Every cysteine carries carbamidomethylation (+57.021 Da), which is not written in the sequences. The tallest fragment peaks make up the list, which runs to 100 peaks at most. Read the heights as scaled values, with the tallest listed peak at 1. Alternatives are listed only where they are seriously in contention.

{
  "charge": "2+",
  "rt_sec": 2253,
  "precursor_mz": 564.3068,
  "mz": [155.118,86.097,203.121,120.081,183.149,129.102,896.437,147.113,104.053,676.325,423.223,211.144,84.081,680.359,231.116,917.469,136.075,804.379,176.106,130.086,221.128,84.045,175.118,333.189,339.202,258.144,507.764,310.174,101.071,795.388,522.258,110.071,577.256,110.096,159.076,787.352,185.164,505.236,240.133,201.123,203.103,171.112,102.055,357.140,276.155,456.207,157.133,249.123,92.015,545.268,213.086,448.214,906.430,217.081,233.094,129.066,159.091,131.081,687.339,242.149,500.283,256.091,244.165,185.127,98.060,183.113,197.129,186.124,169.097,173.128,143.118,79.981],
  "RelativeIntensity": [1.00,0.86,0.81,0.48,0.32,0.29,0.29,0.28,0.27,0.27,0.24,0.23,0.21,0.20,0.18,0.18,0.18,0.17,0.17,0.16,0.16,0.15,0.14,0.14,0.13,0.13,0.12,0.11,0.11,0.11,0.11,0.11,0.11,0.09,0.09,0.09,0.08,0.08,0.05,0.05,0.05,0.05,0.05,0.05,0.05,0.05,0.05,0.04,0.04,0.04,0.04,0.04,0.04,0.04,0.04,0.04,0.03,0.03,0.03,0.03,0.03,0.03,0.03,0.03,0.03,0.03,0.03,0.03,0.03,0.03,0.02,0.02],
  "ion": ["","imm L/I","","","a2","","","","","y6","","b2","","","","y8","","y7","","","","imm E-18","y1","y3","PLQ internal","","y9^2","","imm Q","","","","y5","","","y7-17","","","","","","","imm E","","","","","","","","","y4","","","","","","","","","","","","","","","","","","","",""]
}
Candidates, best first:
#1 LPLQVEDASR | 0.99
Mods: none | Elemental formula: C48H82N14O17 | Calculated monoisotopic mass: 1126.5982 Da | Error: +0.7 ppm | Matched intensity: 31% | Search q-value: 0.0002
Likely interfering peptide: VMTDGTVFEK, charge 2, m/z 563.78; its peaks: y1 147.113, b2 231.116, y2 276.155, y3 423.223, y6 680.359, y7 795.388, y8 896.437

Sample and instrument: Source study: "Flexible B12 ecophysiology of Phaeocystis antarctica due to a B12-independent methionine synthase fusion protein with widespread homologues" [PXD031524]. This sample is of Phaeocystis antarctica origin. The proteins were cleaved with trypsin. The spectra were recorded on Q Exactive.